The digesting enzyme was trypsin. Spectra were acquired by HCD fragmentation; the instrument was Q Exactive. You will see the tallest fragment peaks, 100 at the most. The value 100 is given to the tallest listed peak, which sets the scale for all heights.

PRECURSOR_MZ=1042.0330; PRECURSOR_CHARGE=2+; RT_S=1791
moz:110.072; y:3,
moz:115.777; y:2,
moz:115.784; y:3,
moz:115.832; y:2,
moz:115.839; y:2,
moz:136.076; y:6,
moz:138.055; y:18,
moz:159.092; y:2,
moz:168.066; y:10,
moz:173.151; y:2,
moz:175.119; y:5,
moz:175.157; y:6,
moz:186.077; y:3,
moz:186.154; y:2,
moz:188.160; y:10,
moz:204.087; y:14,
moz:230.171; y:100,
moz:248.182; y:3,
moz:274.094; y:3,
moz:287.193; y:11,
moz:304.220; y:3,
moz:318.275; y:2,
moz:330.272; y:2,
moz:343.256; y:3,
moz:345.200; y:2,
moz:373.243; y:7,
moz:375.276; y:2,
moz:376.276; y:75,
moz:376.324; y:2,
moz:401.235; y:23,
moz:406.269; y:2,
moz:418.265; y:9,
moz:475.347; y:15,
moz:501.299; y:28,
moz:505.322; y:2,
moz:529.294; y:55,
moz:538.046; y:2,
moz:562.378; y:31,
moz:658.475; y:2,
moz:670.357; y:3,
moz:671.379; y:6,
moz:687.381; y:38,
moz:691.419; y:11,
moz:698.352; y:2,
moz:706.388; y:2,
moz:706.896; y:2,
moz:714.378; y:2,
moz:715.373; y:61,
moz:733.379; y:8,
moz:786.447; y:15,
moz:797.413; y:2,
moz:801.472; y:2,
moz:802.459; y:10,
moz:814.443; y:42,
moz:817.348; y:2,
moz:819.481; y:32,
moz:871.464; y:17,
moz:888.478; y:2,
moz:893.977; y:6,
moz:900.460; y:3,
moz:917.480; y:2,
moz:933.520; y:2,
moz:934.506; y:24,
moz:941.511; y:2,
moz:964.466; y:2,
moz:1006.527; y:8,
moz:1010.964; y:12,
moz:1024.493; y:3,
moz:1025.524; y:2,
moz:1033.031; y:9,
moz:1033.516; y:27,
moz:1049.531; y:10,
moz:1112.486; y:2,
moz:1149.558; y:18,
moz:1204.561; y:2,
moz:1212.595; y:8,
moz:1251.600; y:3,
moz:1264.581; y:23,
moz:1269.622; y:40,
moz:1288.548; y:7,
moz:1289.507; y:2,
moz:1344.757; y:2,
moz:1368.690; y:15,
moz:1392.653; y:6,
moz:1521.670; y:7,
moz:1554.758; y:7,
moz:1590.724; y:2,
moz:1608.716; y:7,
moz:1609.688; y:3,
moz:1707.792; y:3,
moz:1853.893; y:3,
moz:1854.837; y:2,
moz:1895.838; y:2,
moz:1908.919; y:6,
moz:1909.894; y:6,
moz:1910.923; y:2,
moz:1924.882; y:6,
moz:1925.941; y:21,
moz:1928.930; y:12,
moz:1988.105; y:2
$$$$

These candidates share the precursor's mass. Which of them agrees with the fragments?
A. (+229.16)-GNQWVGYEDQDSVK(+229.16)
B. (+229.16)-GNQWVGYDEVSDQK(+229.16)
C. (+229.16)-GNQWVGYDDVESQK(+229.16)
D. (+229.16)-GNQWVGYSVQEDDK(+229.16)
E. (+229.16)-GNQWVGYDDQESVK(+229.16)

Answer: E

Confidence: confident, 99%
Assigned peaks: {"imm. Y": 136.076, "imm. W": 159.092, "tag ion": 230.171, "b(1)": 287.193, "a(2)": 373.243, "y(1)": 376.276, "b(2)": 401.235, "y(2)": 475.347, "a(3)": 501.299, "b(3)": 529.294, "y(3)": 562.378, "a(4)": 687.381, "y(4)": 691.419, "b(4)-NH3": 698.352, "b(4)": 715.373, "a(5)": 786.447, "b(5)-NH3": 797.413, "y(5)-H2O": 801.472, "y(5)-NH3": 802.459, "b(5)": 814.443, "y(5)": 819.481, "b(6)": 871.464, "y(6)-NH3": 917.480, "y(6)": 934.506, "parent-H2O++": 1033.031, "parent-NH3++": 1033.516, "y(7)": 1049.531, "b(8)": 1149.558, "y(8)": 1212.595, "y(9)-H2O": 1251.600, "b(9)": 1264.581, "y(9)": 1269.622, "y(10)": 1368.690, "b(10)": 1392.653, "b(11)": 1521.670, "y(11)": 1554.758, "b(12)": 1608.716, "b(13)": 1707.792}